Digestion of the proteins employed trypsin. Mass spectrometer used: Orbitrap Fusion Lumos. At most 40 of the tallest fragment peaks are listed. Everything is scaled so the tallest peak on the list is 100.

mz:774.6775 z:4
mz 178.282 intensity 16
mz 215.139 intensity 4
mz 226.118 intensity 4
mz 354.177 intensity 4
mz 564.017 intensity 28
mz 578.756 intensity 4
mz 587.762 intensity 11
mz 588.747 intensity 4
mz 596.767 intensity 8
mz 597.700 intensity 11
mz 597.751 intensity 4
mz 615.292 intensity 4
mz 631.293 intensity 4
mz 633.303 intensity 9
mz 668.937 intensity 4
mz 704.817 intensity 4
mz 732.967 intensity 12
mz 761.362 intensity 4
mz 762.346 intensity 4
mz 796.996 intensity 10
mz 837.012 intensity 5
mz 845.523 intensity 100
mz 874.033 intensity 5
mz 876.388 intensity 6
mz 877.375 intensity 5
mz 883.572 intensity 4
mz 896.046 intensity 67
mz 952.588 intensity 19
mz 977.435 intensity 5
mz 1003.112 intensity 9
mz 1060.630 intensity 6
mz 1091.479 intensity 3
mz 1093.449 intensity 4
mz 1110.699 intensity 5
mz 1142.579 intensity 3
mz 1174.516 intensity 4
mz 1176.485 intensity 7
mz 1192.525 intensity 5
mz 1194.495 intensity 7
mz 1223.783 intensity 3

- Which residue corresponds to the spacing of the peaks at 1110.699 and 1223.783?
  Spacing 113.084 -> leucine or isoleucine (L/I), residue mass 113.084.

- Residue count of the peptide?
  It has 27 residues.

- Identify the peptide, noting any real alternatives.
  ERM[+15.9949]SIQDTNTITPQQLINIRPVIASIK
ID confidence: very high, 99%

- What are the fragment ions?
  215.14 [internal-TI]; 226.12 [internal-PQ]; 354.18 [internal-PQQ]; 564.02 [y15+++]; 587.76 [b10-H2O++]; 596.77 [b10++]; 597.70 [y16+++]; 615.29 [b5-H2O]; 633.30 [b5]; 668.94 [y12++]; 732.97 [y13++]; 761.36 [b6]; 797.00 [y14++]; 837.01 [y15-NH3++]; 845.52 [y15++]; 876.39 [b7]; 883.57 [y8]; 896.05 [y16++]; 952.59 [y17++]; 977.44 [b8]; 1003.11 [y18++]; 1091.48 [b9]; 1110.70 [y10]; 1174.52 [b10-H2O]; 1192.53 [b10]; 1223.78 [y11]

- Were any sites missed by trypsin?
  1: after R2.

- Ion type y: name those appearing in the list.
  y8, y10, y11, y12, y13, y14, y15, y16, y17 and y18.

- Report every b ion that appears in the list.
  b5, b6, b7, b8, b9 and b10.